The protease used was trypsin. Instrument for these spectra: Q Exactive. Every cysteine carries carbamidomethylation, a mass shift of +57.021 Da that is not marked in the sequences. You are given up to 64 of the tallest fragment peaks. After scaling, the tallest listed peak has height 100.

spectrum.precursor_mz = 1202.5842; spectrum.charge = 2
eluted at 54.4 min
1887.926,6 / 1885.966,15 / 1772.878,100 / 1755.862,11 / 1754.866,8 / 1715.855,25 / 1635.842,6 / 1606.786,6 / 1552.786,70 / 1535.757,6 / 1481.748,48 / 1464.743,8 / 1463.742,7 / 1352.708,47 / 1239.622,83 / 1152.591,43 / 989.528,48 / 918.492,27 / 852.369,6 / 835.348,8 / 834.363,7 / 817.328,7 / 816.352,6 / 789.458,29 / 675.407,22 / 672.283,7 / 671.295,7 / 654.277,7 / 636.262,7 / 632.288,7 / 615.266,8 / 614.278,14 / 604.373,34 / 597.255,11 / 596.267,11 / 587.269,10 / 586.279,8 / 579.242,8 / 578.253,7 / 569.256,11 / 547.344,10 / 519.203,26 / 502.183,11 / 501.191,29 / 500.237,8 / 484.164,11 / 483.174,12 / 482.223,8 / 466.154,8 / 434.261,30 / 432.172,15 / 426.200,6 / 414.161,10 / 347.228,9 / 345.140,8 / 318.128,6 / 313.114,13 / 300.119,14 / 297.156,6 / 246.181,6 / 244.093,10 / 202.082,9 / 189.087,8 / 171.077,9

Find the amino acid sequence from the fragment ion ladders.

Precursor m/z 1202.5842 at 2+ works out to 2403.154 Da neutral mass.

y ladder, read from the C-terminal end, beginning with water plus a proton (19.018):
y2 246.181: +227.163 = a gap (could be K + V, in either order)
y3 347.228: +101.047 = T
y4 434.261: +87.033 = S
y5 547.344: +113.083 = L/I
y6 604.373: +57.029 = G
y7 675.407: +71.034 = A
y8 789.458: +114.051 = N
y9 918.492: +129.034 = E
y10 989.528: +71.036 = A
y11 1152.591: +163.063 = Y
y12 1239.622: +87.031 = S
y13 1352.708: +113.086 = L/I
y14 1481.748: +129.040 = E
y15 1552.786: +71.038 = A
y16 1715.855: +163.069 = Y
y17 1772.878: +57.023 = G
y18 1885.966: +113.088 = L/I
Remainder from the last y ion to MH+: 518.20 = a stretch of undetermined residues

From a start of one proton (1.007), the b ions read from the N-terminal end:
b2 189.087: +188.080 = a gap (could be G + M, or S + T, in either order)
b3 318.128: +129.041 = E
b4 432.172: +114.044 = N
b5 519.203: +87.031 = S
b6 632.288: +113.085 = L/I
b8 852.369: +220.081 = a gap (could be G + Y, in either order)

From these steps alone: <gap 188.080>ENSLGYAELSYAENAGLST<gap 227.163>. L = Leu or Ile.

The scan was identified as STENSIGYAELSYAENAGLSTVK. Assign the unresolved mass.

The gap of 188.080 is ST, calculated 188.080.
The gap of 227.163 is VK, calculated 227.163.
The whole peptide comes to 2403.144 Da, against 2403.154 measured.

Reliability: 0.99
Peak assignments: 171.077 b2-H2O; 189.087 b2; 202.082 internal NS; 244.093 internal EN; 246.181 y2; 300.119 b3-H2O; 318.128 b3; 345.140 internal TEN; 347.228 y3; 414.161 b4-H2O; 432.172 b4; 434.261 y4; 501.191 b5-H2O; 502.183 b5-NH3; 519.203 b5; 547.344 y5; 604.373 y6; 614.278 b6-H2O; 615.266 b6-NH3; 632.288 b6; 671.295 b7-H2O; 672.283 b7-NH3; 675.407 y7; 789.458 y8; 834.363 b8-H2O; 835.348 b8-NH3; 852.369 b8; 918.492 y9; 989.528 y10; 1152.591 y11; 1239.622 y12; 1352.708 y13; 1463.742 y14-H2O; 1464.743 y14-NH3; 1481.748 y14; 1535.757 y15-NH3; 1552.786 y15; 1715.855 y16; 1754.866 y17-H2O; 1755.862 y17-NH3; 1772.878 y17; 1885.966 y18